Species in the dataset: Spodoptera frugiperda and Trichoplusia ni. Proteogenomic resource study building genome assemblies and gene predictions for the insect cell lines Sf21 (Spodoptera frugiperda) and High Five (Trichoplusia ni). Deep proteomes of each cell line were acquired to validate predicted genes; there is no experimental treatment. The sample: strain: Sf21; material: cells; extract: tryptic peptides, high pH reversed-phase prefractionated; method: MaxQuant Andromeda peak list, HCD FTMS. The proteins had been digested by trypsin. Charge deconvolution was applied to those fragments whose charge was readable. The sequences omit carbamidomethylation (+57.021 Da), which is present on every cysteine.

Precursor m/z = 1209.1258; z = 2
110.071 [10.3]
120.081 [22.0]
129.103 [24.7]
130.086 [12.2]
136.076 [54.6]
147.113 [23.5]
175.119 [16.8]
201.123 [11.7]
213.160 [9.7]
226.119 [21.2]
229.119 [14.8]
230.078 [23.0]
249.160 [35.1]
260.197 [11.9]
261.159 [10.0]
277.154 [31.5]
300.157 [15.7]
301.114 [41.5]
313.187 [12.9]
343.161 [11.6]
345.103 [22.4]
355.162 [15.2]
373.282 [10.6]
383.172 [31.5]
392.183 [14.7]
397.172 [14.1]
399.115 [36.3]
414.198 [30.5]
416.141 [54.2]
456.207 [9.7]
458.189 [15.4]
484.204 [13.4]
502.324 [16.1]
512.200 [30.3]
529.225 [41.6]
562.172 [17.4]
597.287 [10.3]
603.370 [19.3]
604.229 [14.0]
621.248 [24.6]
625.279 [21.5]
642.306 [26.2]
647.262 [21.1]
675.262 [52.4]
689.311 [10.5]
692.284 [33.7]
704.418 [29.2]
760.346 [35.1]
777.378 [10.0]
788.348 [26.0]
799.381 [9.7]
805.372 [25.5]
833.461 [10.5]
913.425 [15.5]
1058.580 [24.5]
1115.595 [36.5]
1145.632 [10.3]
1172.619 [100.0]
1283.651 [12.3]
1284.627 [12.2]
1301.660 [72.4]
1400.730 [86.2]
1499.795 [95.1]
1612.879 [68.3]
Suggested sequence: YLDNDAIIVVEGGPQETTELLK (very high)
Modified residues: none; Formula: C107H173N25O38; Precursor error: -0.1 ppm; Cleavages seen: 18 of 21; Observed mass: 2416.237 Da
Peak assignments: {"1172.619": "y11", "1499.795": "y14", "1400.730": "y13", "1301.660": "y12", "1612.879": "y15", "136.076": "immonium Y", "416.141": "DNDA internal", "675.262": "b6-17", "301.114": "NDA internal", "1115.595": "y10", "249.160": "a2", "692.284": "b6", "277.154": "b2", "414.198": "NDAI internal", "704.418": "y6", "788.348": "b7-17", "805.372": "b7", "129.103": "y1-18", "621.248": "b5", "1058.580": "y9", "147.113": "y1", "230.078": "DN internal", "345.103": "DND internal", "226.119": "PQ internal", "603.370": "y5", "502.324": "y4", "300.157": "DAI internal", "458.189": "LDND internal", "355.162": "PQE internal", "229.119": "LD internal", "392.183": "b3", "604.229": "b5-17", "1283.651": "y12-18", "130.086": "y1-17", "260.197": "y2", "201.123": "LD-28 internal", "343.161": "LDN internal", "373.282": "y3", "833.461": "y7", "777.378": "a7", "213.160": "IV internal", "456.207": "PQET internal"}